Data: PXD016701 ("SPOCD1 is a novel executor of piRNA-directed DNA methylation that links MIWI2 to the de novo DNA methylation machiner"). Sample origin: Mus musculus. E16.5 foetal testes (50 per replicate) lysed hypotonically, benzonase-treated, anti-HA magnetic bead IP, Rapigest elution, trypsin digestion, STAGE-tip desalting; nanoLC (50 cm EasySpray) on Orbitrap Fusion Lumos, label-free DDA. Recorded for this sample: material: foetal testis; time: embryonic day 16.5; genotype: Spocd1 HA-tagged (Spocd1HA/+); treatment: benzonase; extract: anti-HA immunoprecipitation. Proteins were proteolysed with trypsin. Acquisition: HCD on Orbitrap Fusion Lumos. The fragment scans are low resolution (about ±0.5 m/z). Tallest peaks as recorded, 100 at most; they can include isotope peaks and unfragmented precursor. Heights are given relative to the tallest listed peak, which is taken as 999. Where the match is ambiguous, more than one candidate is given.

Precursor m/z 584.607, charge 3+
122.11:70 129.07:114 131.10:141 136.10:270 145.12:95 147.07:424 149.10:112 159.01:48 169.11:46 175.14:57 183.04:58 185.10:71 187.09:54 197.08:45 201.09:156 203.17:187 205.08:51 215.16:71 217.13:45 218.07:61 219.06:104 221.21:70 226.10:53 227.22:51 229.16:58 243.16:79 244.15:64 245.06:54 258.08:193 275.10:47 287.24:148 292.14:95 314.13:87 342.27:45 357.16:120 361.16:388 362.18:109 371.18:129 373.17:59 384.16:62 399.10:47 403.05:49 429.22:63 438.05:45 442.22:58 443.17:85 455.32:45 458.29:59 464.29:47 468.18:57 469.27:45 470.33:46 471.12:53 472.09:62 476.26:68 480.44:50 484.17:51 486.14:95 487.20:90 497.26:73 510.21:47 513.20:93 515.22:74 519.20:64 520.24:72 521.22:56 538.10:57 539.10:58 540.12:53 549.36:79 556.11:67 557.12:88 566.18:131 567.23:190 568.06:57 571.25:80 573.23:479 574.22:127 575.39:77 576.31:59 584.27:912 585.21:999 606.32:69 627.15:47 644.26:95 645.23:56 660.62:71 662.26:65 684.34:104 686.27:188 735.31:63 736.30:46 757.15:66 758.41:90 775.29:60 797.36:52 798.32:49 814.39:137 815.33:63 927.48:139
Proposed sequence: ENGTMEIYQLPDWR
Match confidence: high, 99%
Mods: none
Backbone bonds with an ion: 8 of 13
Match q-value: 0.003
Peak identities: imm. Y = 136.10, imm. W = 159.01, y1 = 175.14, b2-18 = 226.10, y4(2+) = 287.24, y2 = 361.16, y2+i = 362.18, b4-18 = 384.16, y3 = 476.26, y4 = 573.23, y4+i = 574.22, b6 = 662.26, y5 = 686.27, b7 = 775.29, y6 = 814.39, y6+i = 815.33